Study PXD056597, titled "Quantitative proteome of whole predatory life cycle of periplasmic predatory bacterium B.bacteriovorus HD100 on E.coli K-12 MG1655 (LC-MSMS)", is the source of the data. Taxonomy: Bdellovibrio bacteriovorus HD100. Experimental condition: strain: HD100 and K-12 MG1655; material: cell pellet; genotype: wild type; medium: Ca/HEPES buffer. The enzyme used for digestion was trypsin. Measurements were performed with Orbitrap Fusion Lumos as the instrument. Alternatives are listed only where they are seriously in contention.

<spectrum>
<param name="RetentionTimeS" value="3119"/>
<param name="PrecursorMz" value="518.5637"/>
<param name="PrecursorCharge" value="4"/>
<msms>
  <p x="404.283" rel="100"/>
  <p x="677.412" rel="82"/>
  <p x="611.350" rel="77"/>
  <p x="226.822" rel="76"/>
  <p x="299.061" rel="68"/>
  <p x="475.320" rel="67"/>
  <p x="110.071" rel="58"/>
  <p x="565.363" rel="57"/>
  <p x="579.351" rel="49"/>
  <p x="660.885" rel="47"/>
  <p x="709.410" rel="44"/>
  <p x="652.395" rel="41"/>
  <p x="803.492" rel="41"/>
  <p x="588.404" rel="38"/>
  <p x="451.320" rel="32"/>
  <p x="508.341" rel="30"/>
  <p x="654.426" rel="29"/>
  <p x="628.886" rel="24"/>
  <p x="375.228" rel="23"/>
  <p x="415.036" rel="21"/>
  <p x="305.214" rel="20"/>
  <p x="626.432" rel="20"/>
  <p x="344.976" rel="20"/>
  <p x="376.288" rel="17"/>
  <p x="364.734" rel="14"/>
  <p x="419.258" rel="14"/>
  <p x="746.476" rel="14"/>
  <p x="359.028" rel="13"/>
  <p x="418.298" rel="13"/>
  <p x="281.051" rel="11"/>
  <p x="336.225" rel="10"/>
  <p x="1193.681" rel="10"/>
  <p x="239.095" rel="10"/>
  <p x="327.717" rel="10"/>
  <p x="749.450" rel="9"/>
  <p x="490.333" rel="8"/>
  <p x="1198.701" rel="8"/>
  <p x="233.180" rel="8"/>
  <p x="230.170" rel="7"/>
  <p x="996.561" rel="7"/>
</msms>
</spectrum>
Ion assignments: y1 = 451.320 | y8++ = 611.350 | y9++ = 660.885 | y10++ = 709.410 | b1 = 404.283 | b3 = 654.426 | b3++ = 327.717 | y8-CH4SO++ = 579.351 | y9-CH4SO++ = 628.886 | y10-CH4SO++ = 677.412 | a1 = 376.288 | a3 = 626.432 | immonium H = 110.071 | whole tag = 305.214
Top hit: [TMTpro]-VLHPVAGRPM[Oxidation]IEK[TMTpro], probability 0.90
Formula: C81[13C]14H161N21[15N]4O23S
Precursor error: -0.6 ppm
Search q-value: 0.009
Order not fixed by the main ion series: L2-H3, A6-E12
Another precursor seems to contribute: [TMTpro]-VAITGGPSGGK[TMTpro] (3+), giving b2 = 475.320 | y2 = 508.341 | y3 = 565.363 | b3 = 588.404 | y4 = 652.395 | b5 = 746.476 | y5 = 749.450 | b6 = 803.492